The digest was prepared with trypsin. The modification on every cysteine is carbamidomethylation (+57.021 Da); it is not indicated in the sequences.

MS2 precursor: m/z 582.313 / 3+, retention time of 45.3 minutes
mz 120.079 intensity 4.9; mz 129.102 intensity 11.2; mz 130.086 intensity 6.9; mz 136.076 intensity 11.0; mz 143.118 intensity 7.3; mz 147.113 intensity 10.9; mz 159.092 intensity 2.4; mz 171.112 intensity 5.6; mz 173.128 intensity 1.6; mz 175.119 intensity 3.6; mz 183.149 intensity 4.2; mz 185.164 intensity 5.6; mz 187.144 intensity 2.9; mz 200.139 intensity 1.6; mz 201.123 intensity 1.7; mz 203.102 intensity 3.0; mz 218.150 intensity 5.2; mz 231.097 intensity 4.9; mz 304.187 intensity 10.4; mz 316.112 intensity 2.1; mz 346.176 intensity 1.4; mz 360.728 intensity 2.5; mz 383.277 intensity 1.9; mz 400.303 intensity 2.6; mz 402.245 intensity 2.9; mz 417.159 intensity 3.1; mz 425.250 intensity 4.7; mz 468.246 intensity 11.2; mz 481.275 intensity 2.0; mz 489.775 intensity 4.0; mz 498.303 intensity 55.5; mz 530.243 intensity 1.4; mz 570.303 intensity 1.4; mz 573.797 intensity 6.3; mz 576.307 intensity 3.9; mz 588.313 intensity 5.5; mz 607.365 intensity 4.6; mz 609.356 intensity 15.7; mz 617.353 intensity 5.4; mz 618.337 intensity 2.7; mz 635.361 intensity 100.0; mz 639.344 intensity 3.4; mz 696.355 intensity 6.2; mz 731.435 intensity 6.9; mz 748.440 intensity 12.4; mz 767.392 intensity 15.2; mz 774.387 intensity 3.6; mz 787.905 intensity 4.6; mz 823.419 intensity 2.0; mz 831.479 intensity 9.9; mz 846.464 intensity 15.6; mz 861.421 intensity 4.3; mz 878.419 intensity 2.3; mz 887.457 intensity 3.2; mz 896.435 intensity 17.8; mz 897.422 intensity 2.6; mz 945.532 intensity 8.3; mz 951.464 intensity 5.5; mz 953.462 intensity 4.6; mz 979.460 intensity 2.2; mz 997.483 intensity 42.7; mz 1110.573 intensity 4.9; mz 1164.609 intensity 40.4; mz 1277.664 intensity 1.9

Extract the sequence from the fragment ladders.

Precursor record: m/z 582.313 | charge 3+ | neutral mass 1743.917 Da.

y series, read from the C-terminus, starting from water plus a proton (19.018):
y1 147.113: +128.095 = K
y2 218.150: +71.037 = A
y4 468.246: +250.096 = possibly S + Y (order not shown)
y6 696.355: +228.109 = possibly D + L/I, or E + V, or M + P (order not shown)
y7 767.392: +71.037 = A
y8 896.435: +129.043 = E
y9 997.483: +101.048 = T
y10 1110.573: +113.090 = L/I
Gap between the last y ion and the whole peptide (MH+): 634.35 = residues left unassigned

b-ion ladder, read starting at the N-terminus, from a single proton (1.007):
b ion 383.277: +382.270 = residues left unassigned
b ion 498.303: +115.026 = D
b ion 635.361: +137.058 = H
b ion 748.440: +113.079 = L/I
b ion 1164.609: +416.169 = residues left unassigned

Between the cleavages of b 1164.609 and y 696.355, by the precursor mass: 115.03 = D
Between the cleavages of b 1164.609 and y 468.246, by the precursor mass: 113.08 = L/I

Reading, N- to C-terminus: [382.270]DHLTEADL[250.096]AK (unresolved stretches are given as masses). Mass does not tell L from I, so L stands for either.

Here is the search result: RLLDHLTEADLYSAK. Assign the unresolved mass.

Gap 382.270 -> RLL (382.269)
Gap 250.096 -> YS (250.095)
Total: 1743.916 Da calculated, 1743.917 Da from the precursor.

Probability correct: 99%
Fragment matches: 147.113: y1+ | 218.150: y2+ | 468.246: y4+ | 696.355: y6+ | 767.392: y7+ | 896.435: y8+ | 997.483: y9+ | 1110.573: y10+ | 383.277: b3+ | 498.303: b4+ | 635.361: b5+ | 748.440: b6+ | 425.250: b7++ | 489.775: b8++ | 1164.609: b10+ | 639.344: b11++ | 129.102: y1-H2O+ | 130.086: y1-NH3+ | 200.139: y2-H2O+ | 201.123: y2-NH3+ | 878.419: y8-H2O+ | 481.275: b4-NH3+ | 617.353: b5-H2O+ | 618.337: b5-NH3+ | 831.479: b7-H2O+ | 573.797: b10-H2O++ | 607.365: a5+ | 576.307: precursor-H2O+++ | 203.102: internal TE-CO | 231.097: internal TE | 316.112: internal EAD | 417.159: internal TEAD | 136.076: imm(Y)